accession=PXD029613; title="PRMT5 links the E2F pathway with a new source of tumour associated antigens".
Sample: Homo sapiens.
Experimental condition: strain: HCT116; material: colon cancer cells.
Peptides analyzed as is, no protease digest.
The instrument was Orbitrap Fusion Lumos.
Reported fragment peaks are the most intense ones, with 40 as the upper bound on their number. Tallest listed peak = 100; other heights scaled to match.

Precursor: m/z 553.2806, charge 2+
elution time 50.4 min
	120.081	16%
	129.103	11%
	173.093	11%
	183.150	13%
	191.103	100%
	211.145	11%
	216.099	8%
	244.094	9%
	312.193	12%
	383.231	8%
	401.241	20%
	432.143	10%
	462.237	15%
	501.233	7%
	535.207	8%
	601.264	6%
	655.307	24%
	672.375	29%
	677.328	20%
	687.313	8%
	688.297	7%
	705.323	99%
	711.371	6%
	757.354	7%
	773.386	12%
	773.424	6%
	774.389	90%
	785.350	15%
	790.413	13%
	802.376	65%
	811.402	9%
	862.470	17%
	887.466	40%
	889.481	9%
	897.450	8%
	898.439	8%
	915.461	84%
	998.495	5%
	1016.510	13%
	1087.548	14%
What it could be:
1) NEKEGFPITA [0.99]
Molecular formula: C49H76N12O17
Theoretical neutral mass: 1104.5451 Da
Share of listed intensity explained: 71%
Bond coverage: 6 of 9
Peaks accounted for:
| m/z | ion |
|---|---|
| 191.103 | y2 |
| 705.323 | b6 |
| 915.461 | b8 |
| 802.376 | b7 |
| 887.466 | a8 |
| 401.241 | y4 |
| 677.328 | a6 |
| 862.470 | y8 |
| 120.081 | imm. F |
| 785.350 | b7-NH3 |
| 462.237 | internal KEGF |
| 1016.510 | b9 |
| 183.150 | internal PI-CO |
| 312.193 | internal PIT |
| 173.093 | y2-H2O |
| 211.145 | internal PI |
| 244.094 | b2 |
| 898.439 | b8-NH3 |
| 687.313 | b6-H2O |
| 897.450 | b8-H2O |
| 383.231 | y4-H2O |
| 216.099 | a2 |
| 501.233 | b4 |
| 688.297 | b6-NH3 |
| 998.495 | b9-H2O |